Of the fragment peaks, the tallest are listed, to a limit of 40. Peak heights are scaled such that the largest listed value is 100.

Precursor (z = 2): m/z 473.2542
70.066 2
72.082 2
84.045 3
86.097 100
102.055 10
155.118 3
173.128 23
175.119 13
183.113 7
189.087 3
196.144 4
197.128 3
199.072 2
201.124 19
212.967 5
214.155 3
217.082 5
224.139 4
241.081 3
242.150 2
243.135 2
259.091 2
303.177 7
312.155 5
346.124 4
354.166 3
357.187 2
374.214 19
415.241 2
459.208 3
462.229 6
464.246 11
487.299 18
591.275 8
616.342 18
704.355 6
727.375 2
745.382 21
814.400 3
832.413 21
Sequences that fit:
#1 LSEELAQR	secure
Mods: none
Bonds covered: 7 of 7
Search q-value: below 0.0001
Neutral mass: 944.494 Da
Peak identities: 86.097 = L/I immonium | 173.128 = a2 | 745.382 = y6 | 832.413 = y7 | 201.124 = b2 | 374.214 = y3 | 487.299 = y4 | 616.342 = y5 | 175.119 = y1 | 464.246 = p-H2O++ | 102.055 = E immonium | 183.113 = b2-H2O | 303.177 = y2 | 217.082 = SE internal | 312.155 = b3-H2O | 346.124 = SEE internal | 189.087 = SE-CO internal | 459.208 = b4 | 84.045 = E-H2O immonium | 241.081 = EE-H2O internal | 814.400 = y7-H2O | 357.187 = y3-NH3 | 243.135 = EL internal | 259.091 = EE internal | 727.375 = y6-H2O | 199.072 = SE-H2O internal

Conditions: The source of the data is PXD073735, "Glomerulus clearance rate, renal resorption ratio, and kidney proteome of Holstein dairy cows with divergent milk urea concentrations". Sampled organism(s): Bos taurus. Sample conditions: strain: German Holstein; material: kidney cortex and medulla; medium: total mixed ration, 15% crude protein. The digestion used trypsin. Source instrument: Q Exactive HF.